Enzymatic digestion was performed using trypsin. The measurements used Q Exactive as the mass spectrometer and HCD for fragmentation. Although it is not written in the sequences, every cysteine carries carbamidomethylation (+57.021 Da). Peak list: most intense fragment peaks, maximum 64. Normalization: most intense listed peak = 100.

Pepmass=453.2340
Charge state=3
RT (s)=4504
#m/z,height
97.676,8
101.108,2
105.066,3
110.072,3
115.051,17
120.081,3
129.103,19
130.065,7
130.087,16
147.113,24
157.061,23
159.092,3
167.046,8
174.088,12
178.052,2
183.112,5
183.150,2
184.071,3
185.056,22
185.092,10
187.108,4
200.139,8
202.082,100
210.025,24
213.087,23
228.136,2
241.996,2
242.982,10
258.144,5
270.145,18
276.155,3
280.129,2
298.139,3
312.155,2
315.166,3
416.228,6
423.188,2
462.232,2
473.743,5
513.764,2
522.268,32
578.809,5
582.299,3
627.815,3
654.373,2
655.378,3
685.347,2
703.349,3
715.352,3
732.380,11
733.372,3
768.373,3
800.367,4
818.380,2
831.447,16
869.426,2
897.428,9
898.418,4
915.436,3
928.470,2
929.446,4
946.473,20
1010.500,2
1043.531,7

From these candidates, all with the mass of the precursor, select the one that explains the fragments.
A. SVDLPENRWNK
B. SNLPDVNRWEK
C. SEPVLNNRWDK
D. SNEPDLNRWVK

The answer is B. Matched b and y ions per candidate: 2 for A, 13 for B, 1 for C and 3 for D.

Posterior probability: 0.99
Assignments: 202.082 (b2+), 522.268 (y8++), 147.113 (y1+), 213.087 (PD internal), 185.056 (b2-NH3+), 946.473 (y7+), 129.103 (y1-H2O+), 831.447 (y6+), 130.087 (y1-NH3+), 174.088 (a2+), 732.380 (y5+), 185.092 (PD-CO internal), 200.139 (NL-CO internal), 130.065 (y2-NH3++), 1043.531 (y8+), 416.228 (y6++), 473.743 (y7++), 258.144 (y2-H2O+), 578.809 (y9++), 929.446 (y7-NH3+), 315.166 (b3+), 715.352 (y5-NH3+), 184.071 (b2-H2O+), 159.092 (Imm-W), 298.139 (b3-NH3+), 276.155 (y2+), 582.299 (PDVNR internal), 928.470 (y7-H2O+), 312.155 (PDV internal), 462.232 (y3+), 101.108 (Imm-K), 228.136 (NL internal)